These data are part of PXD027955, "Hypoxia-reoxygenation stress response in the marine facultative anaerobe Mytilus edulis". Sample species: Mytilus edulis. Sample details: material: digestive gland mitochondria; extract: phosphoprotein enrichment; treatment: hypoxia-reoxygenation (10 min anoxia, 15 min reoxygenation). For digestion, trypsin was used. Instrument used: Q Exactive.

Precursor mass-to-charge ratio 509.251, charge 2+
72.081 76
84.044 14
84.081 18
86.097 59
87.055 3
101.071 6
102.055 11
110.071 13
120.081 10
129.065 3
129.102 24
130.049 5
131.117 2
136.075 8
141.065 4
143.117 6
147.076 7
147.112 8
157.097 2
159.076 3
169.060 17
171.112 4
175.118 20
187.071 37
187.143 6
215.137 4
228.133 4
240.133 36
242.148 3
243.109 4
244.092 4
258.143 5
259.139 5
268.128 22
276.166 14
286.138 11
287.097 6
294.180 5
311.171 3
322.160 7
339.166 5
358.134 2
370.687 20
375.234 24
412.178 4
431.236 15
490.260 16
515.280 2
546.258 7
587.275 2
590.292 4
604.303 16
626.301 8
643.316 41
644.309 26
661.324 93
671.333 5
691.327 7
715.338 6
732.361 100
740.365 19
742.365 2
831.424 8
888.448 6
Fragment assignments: 175.118 = y1; 276.166 = y2; 375.234 = y3; 490.260 = y4; 604.303 = y5; 661.324 = y6; 732.361 = y7; 831.424 = y8; 888.448 = y9; 187.071 = b2; 286.138 = b3; 259.139 = y2-17; 587.275 = y5-17; 643.316 = y6-18; 322.160 = y6-18^2; 715.338 = y7-17; 169.060 = b2-18; 268.128 = b3-18; 339.166 = b4-18; 102.055 = a1; 159.076 = a2; 258.143 = a3; 101.071 = internal AG-28; 129.065 = internal AG; 129.102 = internal GV-28; 143.117 = internal VA-28; 157.097 = internal GV; 171.112 = internal VA; 228.133 = internal GVA; 243.109 = internal AGN; 287.097 = internal GND; 358.134 = internal AGND; 72.081 = immonium V; 84.044 = immonium E-18; 87.055 = immonium N
Ranking:
#1 EGVAGNDVTR - 99%
Chemical formula: C40H68N14O17; Explained intensity: 66%; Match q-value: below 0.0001; Protein match: AMP deaminase 2 (MEDL_34808, A0A8S3SWV5); Location: 795-804; Taxon: Mytilus edulis; Precursor neutral mass: 1016.487 Da